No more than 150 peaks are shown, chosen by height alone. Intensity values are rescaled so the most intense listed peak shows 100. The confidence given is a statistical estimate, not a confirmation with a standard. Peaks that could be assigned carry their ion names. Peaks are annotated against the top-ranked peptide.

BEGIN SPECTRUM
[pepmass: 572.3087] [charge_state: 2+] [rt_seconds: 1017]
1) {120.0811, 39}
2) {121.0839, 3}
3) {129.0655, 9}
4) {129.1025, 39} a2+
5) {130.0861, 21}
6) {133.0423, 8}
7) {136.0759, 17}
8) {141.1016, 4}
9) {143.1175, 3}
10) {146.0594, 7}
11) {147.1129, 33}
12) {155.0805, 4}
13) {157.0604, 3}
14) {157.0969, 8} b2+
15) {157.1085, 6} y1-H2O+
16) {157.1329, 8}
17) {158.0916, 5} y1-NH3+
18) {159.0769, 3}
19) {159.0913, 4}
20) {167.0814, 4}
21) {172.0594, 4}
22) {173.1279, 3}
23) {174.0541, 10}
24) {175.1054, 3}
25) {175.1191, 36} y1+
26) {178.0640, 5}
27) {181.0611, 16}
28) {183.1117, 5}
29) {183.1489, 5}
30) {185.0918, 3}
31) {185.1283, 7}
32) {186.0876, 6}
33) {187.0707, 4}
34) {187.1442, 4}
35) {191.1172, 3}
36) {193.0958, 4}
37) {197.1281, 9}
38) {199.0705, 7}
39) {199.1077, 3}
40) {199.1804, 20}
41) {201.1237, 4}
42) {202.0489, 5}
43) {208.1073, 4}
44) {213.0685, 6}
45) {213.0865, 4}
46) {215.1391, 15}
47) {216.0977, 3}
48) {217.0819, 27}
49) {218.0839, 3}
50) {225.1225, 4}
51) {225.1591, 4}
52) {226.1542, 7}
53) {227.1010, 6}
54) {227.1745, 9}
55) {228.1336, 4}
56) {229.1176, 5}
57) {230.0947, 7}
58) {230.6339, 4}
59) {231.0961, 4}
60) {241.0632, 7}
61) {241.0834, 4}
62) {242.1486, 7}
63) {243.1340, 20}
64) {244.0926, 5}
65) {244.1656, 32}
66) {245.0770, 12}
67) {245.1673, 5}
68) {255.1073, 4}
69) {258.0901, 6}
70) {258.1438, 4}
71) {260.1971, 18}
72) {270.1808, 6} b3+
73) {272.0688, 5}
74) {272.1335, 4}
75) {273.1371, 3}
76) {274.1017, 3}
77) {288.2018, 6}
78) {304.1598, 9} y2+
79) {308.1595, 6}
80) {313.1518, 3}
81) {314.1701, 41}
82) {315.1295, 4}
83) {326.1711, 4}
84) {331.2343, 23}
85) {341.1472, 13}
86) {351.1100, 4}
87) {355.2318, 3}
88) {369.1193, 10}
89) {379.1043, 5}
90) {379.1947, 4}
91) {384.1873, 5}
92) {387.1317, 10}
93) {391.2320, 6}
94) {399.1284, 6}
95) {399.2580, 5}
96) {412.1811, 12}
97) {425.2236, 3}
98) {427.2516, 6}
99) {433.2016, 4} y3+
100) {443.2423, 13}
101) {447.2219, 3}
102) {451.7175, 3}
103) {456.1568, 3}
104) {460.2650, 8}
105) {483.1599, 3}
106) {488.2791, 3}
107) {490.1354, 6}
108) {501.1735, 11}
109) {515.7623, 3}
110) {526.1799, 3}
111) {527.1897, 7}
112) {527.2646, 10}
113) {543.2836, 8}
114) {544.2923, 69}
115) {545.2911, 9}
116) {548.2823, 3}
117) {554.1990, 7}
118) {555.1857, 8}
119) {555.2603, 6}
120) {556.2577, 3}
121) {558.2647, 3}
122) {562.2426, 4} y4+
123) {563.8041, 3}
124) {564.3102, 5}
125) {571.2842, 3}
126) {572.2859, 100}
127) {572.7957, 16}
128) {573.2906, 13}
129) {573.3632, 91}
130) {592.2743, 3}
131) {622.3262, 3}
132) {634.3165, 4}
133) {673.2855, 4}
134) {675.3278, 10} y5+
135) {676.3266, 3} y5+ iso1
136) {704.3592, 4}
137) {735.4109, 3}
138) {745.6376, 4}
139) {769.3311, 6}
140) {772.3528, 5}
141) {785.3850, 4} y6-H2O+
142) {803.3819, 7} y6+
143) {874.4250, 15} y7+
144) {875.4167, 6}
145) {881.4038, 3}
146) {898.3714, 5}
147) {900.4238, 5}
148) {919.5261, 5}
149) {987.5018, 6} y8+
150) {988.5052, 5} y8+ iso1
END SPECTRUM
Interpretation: GVLAQLEEER
Conf.: 95%
Alternative assignments: n/a
Mods: none; Formula: C48H82N14O18; Theoretical neutral mass: 1142.5932 Da; Precursor error: +8.5 ppm; Backbone bonds with an ion: 8 of 9; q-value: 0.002; Source protein: Myosin-14 (MYH14, Q7Z406); Position in protein: 790-799; Species: Homo sapiens; Measured neutral mass: 1142.603 Da; Cleavage: one end was not made by the enzyme; Stretches of unproven order: G1-V2

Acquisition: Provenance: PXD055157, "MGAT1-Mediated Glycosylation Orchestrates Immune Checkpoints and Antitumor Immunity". Sample species: Homo sapiens. Sample conditions: strain: MDA-MB-468; material: cell lysate; extract: anti-Flag immunopurification, on-bead digest. Proteolysis: trypsin. Mass spectrometer Q Exactive Plus, fragmentation HCD.